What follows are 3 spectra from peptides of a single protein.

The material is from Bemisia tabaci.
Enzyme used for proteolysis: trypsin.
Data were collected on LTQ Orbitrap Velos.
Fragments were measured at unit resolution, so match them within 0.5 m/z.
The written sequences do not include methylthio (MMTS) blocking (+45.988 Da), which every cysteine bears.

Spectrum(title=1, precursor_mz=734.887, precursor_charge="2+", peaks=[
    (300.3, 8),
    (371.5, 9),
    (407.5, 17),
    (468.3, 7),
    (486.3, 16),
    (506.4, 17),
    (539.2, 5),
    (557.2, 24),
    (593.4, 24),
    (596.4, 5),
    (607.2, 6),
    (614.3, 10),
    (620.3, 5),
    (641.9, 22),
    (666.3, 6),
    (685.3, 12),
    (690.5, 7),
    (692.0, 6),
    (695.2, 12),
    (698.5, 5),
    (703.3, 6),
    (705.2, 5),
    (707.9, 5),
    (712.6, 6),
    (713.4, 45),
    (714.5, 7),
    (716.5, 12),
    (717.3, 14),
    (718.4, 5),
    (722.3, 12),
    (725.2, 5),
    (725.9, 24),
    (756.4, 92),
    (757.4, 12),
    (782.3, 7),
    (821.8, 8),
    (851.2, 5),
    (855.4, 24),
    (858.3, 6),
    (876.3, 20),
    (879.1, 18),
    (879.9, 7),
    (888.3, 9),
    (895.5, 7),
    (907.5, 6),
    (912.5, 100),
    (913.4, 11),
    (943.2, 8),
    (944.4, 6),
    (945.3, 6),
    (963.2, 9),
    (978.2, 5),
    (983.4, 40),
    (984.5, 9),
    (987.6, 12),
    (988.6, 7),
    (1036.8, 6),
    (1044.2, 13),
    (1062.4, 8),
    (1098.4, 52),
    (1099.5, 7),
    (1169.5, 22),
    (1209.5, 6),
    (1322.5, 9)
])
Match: ADLADAGVYSVFLK
Reliability: 99%
Peak annotations: {"300.3": "b3", "407.5": "y3", "468.3": "b5-H2O", "486.3": "b5", "506.4": "y4", "539.2": "b6-H2O", "557.2": "b6", "593.4": "y5", "596.4": "b7-H2O", "614.3": "b7", "641.9": "y12++", "695.2": "b8-H2O", "713.4": "b8", "714.5": "b8 iso1", "725.9": "prec-H2O++", "756.4": "y6", "757.4": "y6 iso1", "855.4": "y7", "858.3": "b9-H2O", "876.3": "b9", "895.5": "y8-NH3", "912.5": "y8", "913.4": "y8 iso1", "945.3": "b10-H2O", "963.2": "b10", "983.4": "y9", "984.5": "y9 iso1", "1062.4": "b11", "1098.4": "y10", "1099.5": "y10 iso1", "1169.5": "y11", "1209.5": "b12", "1322.5": "b13"}

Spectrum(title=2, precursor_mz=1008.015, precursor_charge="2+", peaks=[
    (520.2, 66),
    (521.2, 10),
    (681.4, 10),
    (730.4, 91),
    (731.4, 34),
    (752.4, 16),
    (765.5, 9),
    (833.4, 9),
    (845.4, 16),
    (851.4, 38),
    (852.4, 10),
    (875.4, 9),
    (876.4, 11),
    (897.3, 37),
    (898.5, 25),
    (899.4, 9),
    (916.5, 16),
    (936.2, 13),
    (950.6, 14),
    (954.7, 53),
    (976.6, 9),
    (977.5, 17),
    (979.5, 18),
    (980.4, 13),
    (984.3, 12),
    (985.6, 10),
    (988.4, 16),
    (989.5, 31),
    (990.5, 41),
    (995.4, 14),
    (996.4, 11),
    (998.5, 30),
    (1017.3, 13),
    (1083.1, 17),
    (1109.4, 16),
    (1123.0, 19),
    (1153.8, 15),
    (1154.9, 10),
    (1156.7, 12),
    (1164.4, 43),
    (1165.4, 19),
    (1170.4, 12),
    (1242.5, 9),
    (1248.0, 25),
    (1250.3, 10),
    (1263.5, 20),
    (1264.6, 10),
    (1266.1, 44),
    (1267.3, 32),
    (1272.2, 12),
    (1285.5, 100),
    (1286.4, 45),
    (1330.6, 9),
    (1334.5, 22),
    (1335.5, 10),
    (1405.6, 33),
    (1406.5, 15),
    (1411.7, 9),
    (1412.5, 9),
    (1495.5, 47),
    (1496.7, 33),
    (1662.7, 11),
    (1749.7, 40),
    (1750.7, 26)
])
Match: HQSGSIAAVFTADPIPEFK
Reliability: 99%
Peak annotations: {"520.2": "y4", "521.2": "y4 iso1", "730.4": "y6", "731.4": "y6 iso1", "752.4": "b8", "833.4": "b9-H2O", "845.4": "y7", "851.4": "b9", "852.4": "b9 iso1", "875.4": "y17++", "916.5": "y8", "1017.3": "y9", "1164.4": "y10", "1165.4": "y10 iso1", "1170.4": "b12", "1263.5": "y11", "1264.6": "y11 iso1", "1285.5": "b13", "1286.4": "b13 iso1", "1334.5": "y12", "1335.5": "y12 iso1", "1405.6": "y13", "1406.5": "y13 iso1", "1495.5": "b15", "1496.7": "b15 iso1", "1662.7": "y16", "1749.7": "y17", "1750.7": "y17 iso1"}

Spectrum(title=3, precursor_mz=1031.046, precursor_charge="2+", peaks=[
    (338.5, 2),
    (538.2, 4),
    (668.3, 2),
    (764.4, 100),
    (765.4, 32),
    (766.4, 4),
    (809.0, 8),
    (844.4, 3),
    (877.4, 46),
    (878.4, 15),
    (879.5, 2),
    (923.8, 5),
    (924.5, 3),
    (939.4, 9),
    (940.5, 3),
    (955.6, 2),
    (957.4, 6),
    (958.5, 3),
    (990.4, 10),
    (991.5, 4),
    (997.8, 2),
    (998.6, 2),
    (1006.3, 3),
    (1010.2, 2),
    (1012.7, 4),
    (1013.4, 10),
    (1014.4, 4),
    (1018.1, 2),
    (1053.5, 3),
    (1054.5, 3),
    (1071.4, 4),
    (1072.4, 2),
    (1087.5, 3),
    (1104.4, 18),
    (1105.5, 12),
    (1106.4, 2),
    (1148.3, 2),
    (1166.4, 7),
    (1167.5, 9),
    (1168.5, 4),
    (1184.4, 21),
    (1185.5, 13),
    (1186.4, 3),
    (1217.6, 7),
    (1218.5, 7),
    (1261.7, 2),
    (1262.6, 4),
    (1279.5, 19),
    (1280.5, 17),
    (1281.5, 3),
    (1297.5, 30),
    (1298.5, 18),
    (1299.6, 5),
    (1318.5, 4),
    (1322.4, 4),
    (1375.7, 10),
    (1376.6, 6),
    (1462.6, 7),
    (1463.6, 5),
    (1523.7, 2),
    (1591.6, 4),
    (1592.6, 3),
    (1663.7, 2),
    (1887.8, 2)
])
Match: LGEVAESGTLNILPESLYR
Reliability: 99%
Peak annotations: {"538.2": "y4", "668.3": "b7-H2O", "764.4": "y6", "765.4": "y6 iso1", "844.4": "b9", "877.4": "y7", "878.4": "y7 iso1", "939.4": "b10-H2O", "940.5": "b10-H2O iso1", "957.4": "b10", "958.5": "b10 iso1", "990.4": "y8", "991.5": "y8 iso1", "1053.5": "b11-H2O", "1054.5": "b11-NH3", "1071.4": "b11", "1072.4": "b11 iso1", "1087.5": "y9-NH3", "1104.4": "y9", "1105.5": "y9 iso1", "1166.4": "b12-H2O", "1167.5": "b12-NH3", "1168.5": "b12-NH3 iso1", "1184.4": "b12", "1185.5": "b12 iso1", "1217.6": "y10", "1279.5": "b13-H2O", "1280.5": "b13-H2O iso1", "1297.5": "b13", "1298.5": "b13 iso1", "1318.5": "y11", "1375.7": "y12", "1462.6": "y13", "1463.6": "y13 iso1", "1523.7": "b15", "1591.6": "y14"}

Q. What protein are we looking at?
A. Uncharacterized protein (BEMITA_LOCUS10846, A0A9P0AKB1).